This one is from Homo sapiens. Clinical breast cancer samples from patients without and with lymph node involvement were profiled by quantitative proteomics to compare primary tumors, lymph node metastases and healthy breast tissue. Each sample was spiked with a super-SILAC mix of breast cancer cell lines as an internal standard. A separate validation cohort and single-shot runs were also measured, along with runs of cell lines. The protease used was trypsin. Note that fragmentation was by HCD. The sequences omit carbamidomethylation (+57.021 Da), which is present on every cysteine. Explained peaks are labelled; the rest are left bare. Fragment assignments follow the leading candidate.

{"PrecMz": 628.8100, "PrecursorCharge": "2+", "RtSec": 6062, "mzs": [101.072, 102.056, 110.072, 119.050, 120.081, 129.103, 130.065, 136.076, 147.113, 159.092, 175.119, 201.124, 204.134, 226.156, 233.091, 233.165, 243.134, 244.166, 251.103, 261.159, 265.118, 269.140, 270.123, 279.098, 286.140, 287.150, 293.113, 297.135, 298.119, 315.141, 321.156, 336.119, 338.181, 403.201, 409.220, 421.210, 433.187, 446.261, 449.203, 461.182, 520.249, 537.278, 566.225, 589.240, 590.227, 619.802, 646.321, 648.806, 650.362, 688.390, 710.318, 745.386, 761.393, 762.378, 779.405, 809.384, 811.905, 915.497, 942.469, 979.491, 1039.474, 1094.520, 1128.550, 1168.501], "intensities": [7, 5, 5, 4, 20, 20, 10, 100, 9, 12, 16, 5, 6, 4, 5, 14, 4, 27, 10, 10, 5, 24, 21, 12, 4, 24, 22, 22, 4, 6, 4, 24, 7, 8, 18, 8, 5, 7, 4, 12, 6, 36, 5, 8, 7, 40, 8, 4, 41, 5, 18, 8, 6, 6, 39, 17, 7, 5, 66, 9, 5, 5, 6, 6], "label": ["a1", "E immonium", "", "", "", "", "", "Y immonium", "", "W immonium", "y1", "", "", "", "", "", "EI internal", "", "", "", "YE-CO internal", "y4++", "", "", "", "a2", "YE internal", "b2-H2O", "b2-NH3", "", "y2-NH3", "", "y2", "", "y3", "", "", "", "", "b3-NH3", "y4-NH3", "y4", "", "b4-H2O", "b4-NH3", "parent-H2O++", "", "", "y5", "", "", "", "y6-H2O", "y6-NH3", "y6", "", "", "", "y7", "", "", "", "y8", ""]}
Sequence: QWYEIQAYR - 99%
Mods: none
Molecular formula: C59H81N15O16
Calculated mass: 1255.5986 Da
Precursor error: +5.5 ppm
Bonds covered: 8 of 8
Protein: Fanconi anemia group J protein (BRIP1, Q9BX63)
Position in protein: 815-823
Residues whose order the peaks leave open: none